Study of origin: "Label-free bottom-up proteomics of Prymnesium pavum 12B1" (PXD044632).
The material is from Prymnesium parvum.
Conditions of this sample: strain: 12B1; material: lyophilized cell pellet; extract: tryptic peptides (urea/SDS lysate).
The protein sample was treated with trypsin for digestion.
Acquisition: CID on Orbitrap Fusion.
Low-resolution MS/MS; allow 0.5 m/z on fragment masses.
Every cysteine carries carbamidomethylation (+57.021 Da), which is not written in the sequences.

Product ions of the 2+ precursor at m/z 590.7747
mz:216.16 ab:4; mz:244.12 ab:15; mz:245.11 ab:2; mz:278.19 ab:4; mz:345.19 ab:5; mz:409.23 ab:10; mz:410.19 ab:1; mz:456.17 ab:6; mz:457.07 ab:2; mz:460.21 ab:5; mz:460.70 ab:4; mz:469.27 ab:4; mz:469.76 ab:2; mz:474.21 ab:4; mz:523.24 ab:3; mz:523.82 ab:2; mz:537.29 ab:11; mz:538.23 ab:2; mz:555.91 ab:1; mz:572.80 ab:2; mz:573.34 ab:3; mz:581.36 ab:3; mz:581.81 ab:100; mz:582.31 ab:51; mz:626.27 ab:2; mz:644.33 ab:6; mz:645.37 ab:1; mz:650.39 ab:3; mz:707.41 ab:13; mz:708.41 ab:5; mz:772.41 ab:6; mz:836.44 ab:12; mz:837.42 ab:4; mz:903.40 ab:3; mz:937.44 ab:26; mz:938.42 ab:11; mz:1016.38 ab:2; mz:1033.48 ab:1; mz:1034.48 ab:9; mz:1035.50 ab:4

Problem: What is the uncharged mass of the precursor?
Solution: Take the m/z, subtract 1.00728, multiply what remains by 2, and you get 1179.535 Da.

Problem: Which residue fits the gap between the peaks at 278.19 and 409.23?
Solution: That is a gap of 131.04, so it matches methionine (M) (residue mass 131.04).

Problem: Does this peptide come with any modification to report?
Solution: The answer is no.

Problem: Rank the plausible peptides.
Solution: GWTEGLQMMK - high

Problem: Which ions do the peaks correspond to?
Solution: 216.16 (a2) | 244.12 (b2) | 278.19 (y2) | 345.19 (b3) | 409.23 (y3) | 410.19 (y3 13C) | 456.17 (b4-H2O) | 457.07 (b4-H2O 13C) | 460.21 (y8-H2O++) | 469.27 (y8++) | 474.21 (b4) | 537.29 (y4) | 538.23 (y4 13C) | 581.81 (precursor-H2O++) | 626.27 (b6-H2O) | 644.33 (b6) | 645.37 (b6 13C) | 650.39 (y5) | 707.41 (y6) | 708.41 (y6 13C) | 772.41 (b7) | 836.44 (y7) | 837.42 (y7 13C) | 903.40 (b8) | 937.44 (y8) | 938.42 (y8 13C) | 1034.48 (b9) | 1035.50 (b9 13C)

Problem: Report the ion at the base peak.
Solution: mz=581.81; ion=precursor-H2O++; description=the whole peptide after loss of water